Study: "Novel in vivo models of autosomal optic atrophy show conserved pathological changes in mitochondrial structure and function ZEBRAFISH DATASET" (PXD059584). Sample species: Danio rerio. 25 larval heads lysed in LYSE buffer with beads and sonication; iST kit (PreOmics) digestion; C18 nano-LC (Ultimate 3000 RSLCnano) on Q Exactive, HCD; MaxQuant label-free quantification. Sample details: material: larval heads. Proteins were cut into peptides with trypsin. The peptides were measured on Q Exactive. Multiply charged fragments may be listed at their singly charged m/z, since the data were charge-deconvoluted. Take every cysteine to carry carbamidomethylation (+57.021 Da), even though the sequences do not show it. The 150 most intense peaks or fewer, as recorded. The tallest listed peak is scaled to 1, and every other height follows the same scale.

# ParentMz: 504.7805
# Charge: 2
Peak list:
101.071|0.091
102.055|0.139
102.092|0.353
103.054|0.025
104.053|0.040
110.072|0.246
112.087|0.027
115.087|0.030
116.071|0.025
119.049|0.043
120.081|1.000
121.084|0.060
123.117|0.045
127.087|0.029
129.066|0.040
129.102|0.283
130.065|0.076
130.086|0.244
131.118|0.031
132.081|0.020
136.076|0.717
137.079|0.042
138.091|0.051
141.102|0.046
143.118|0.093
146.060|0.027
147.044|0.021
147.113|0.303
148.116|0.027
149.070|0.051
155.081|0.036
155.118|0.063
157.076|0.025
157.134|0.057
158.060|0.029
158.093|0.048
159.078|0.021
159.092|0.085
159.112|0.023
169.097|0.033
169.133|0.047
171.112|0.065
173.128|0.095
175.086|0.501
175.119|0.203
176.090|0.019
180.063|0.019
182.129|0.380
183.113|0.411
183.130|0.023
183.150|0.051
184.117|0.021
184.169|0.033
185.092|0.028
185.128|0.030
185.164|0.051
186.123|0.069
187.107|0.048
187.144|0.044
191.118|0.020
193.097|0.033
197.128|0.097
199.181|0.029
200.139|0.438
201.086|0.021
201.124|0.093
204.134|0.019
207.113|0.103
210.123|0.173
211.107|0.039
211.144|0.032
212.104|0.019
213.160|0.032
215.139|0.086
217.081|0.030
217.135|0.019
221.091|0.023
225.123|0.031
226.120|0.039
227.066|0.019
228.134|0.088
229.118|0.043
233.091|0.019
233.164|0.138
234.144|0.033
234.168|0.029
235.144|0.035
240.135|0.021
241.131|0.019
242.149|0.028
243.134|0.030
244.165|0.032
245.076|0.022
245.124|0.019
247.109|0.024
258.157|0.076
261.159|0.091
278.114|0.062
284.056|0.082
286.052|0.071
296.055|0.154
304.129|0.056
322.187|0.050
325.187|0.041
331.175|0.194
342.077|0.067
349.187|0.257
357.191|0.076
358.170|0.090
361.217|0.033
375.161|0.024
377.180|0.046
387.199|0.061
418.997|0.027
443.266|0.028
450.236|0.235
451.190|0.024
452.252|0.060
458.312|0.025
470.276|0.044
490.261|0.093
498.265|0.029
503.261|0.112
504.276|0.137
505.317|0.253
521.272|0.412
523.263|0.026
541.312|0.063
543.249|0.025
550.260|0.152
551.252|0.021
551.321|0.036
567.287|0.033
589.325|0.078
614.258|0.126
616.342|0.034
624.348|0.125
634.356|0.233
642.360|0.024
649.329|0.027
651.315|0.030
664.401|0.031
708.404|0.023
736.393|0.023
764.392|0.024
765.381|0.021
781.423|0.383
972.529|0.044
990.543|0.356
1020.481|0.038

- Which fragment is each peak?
  147.113 [y1], 349.187 [y2], 450.236 [y3], 521.272 [y4], 634.356 [y5], 781.423 [y6], 228.134 [b2], 129.102 [y1-18], 130.086 [y1-17], 331.175 [y2-18], 503.261 [y4-18], 616.342 [y5-18], 764.392 [y6-17], 210.123 [b2-18], 211.107 [b2-17], 357.191 [b3-18], 470.276 [b4-18], 541.312 [b5-18], 642.360 [b6-18], 101.071 [a1], 200.139 [a2], 120.081 [immonium F], 159.092 [immonium W], 121.084 [immonium F iso1], 148.116 [y1 iso1]

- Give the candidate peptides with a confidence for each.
  QVFLATW[Oxidation]K 90%

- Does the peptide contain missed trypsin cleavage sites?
  No missed sites.

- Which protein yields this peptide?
  AP complex subunit beta (ap1b1, A0A8M2BCE3), residues 890 to 897 (shared; other genes: 1).

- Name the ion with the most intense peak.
  m/z 120.081 corresponds to immonium F, i.e. the immonium ion of phenylalanine.